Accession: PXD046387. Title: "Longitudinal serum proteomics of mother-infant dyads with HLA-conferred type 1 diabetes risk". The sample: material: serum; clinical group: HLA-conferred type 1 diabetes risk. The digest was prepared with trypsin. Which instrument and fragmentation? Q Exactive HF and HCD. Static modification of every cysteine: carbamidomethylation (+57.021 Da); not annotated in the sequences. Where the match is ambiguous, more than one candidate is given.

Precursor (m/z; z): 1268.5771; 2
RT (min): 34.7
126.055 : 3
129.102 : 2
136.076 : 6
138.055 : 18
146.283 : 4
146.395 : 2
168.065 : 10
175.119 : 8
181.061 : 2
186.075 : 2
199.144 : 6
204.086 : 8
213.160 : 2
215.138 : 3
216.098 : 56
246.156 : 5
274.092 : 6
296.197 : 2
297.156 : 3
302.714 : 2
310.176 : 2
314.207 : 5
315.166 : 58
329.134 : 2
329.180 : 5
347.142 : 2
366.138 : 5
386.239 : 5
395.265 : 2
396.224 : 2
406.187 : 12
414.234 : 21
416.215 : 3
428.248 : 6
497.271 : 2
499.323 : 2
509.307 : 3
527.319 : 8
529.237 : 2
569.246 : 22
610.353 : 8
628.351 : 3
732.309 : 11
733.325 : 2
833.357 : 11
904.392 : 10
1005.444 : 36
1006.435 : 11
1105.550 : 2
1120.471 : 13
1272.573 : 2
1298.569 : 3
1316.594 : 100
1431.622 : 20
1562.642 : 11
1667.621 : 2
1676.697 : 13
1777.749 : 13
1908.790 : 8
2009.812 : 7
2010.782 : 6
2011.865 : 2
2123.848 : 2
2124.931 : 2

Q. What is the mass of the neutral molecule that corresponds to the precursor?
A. From (m/z − 1.00728) × 2 we get 2535.140 Da.

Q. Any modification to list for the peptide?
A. The answer is no.

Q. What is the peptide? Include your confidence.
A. SQVVLTMTNMDPVDTATYYCAR (secure)

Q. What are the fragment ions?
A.
ion	m/z
imm. Y	136.076
y1	175.119
VV internal	199.144
VL internal	213.160
LT internal	215.138
b2	216.098
y2	246.156
VLT-H2O internal	296.197
b3-H2O	297.156
VLT internal	314.207
b3	315.166
a4	386.239
b4-H2O	396.224
y3	406.187
b4	414.234
a5	499.323
b5-H2O	509.307
b5	527.319
y4	569.246
b6-H2O	610.353
y5	732.309
y6	833.357
y7	904.392
y8	1005.444
b10	1105.550
y9	1120.471
y11-H2O	1298.569
y11	1316.594
y12	1431.622
y13	1562.642
y14	1676.697
y15	1777.749
y16	1908.790
y17	2009.812

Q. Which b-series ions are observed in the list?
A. b2, b3, b4, b5 and b10.

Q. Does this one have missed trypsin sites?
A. It has none.

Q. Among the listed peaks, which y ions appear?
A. y1, y2, y3, y4, y5, y6, y7, y8, y9, y11, y12, y13, y14, y15, y16 and y17.

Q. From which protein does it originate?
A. Immunoglobulin heavy variable 2-26 (IGHV2-26, A0A0B4J1V2), residues 97 to 118.